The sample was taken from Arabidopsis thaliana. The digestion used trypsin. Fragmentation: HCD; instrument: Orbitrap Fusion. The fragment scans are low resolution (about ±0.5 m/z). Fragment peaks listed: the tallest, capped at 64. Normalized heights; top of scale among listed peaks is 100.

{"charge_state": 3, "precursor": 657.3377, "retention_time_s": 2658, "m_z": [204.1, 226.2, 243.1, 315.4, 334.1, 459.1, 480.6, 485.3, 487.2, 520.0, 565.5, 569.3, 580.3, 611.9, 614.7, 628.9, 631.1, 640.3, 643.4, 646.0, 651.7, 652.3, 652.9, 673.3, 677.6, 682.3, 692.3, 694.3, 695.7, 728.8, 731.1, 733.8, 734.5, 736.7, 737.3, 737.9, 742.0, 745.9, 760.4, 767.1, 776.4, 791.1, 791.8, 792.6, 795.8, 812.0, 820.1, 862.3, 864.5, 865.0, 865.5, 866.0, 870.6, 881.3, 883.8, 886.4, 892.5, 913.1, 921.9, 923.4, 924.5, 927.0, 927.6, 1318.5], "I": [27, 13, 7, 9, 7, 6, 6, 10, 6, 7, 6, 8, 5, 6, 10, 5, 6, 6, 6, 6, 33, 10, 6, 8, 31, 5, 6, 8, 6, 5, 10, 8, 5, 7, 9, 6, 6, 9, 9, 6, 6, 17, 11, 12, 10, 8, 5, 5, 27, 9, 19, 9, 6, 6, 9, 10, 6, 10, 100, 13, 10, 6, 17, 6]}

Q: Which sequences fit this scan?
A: KNFNITDRGETITFEGK (99%)

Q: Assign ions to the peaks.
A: {"y2": 204.1, "b2-NH3": 226.2, "b2": 243.1, "y10++": 569.3, "precursor-H2O+++": 651.7, "y12++": 677.6, "y6": 694.3, "b12++": 695.7, "b13-H2O++ or b13-NH3++": 737.3, "b13++": 745.9, "y14++": 791.1, "y15++": 864.5, "b15++": 883.8, "y16++": 921.9}